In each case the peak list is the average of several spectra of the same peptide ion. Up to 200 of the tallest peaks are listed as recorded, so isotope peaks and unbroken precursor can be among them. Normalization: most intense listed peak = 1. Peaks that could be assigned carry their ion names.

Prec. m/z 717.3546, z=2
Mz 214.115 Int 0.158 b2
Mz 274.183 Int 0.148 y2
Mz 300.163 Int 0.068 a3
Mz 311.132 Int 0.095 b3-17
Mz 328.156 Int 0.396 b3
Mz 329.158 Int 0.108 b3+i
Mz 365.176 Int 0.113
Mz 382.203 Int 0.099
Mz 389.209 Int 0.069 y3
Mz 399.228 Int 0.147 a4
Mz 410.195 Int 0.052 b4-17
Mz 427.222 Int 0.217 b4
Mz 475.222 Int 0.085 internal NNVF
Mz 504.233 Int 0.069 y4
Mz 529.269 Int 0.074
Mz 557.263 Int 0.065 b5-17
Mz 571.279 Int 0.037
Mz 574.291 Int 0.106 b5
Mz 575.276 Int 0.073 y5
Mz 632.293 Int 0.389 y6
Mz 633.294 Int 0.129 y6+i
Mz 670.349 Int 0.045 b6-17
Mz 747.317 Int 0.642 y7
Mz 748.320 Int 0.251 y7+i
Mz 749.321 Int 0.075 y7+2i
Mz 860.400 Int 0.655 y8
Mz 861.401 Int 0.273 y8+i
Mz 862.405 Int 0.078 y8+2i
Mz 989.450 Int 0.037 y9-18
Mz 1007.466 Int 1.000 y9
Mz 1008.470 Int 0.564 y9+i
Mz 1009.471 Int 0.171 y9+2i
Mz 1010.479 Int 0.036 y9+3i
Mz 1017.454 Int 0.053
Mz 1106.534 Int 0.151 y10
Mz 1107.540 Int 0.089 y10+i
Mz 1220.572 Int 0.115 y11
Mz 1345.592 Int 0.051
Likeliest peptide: VNNVFIDGADDVR [very strong]
Modifications: none
Formula: C61H96N18O22
Theoretical neutral mass: 1432.6947 Da
Intensity explained: 94%
Residues the ladder does not order: V1-N2, V12-R13

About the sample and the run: In terms of species, the sample is from Zea mays. The experiment used CID for fragmentation.